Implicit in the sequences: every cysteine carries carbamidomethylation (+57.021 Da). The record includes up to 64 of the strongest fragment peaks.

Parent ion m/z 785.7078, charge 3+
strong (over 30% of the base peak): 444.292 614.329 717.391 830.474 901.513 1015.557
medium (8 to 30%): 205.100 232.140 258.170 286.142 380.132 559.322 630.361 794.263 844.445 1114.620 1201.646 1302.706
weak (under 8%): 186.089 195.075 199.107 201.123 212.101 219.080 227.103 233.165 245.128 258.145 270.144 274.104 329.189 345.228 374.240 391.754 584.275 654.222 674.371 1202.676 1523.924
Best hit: TMM(ox)ACGGSIQTSVNALSADVLGR
Match probability: 65%
Close rivals: TM(ox)MACGGSIQTSVNALSADVLGR (prob. 35%)
The doubt is over which residue is modified.
From protein: T-complex protein 1 subunit eta (CCT7, Q99832)
Species: Homo sapiens
Observed mass: 2354.102 Da
Fragment matches, taking the likeliest candidate: int. NA at 186.089, int. SI at 201.123, a2 at 205.100, int. M(ox)A at 219.080, y2 at 232.140, int. GSI at 258.145, int. SAD at 274.104, int. ADV at 286.142, y3 at 345.228, b3 at 380.132, y4 at 444.292, y5 at 559.322, y6 at 630.361, y7 at 717.391, b8-H2O at 794.263, y8 at 830.474, y17^2 at 844.445, y9 at 901.513, y10 at 1015.557, y11 at 1114.620, y12 at 1201.646, y13 at 1302.706

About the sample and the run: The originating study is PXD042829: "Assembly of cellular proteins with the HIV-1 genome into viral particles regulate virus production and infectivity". The analysed material came from Homo sapiens. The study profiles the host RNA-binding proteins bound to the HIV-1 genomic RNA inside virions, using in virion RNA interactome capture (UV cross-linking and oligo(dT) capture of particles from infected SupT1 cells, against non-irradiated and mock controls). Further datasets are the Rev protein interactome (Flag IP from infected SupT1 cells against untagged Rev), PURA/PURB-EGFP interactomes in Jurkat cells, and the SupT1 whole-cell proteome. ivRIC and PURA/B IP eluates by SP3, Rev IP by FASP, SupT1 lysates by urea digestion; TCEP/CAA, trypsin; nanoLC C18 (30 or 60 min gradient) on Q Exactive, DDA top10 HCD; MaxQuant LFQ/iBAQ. The sample: strain: SupT1; material: Flag immunoprecipitate from cell lysate. The sample was digested using trypsin. MS instrument: Q Exactive. Fragments with a clear isotope pattern were recalculated as singly charged ions.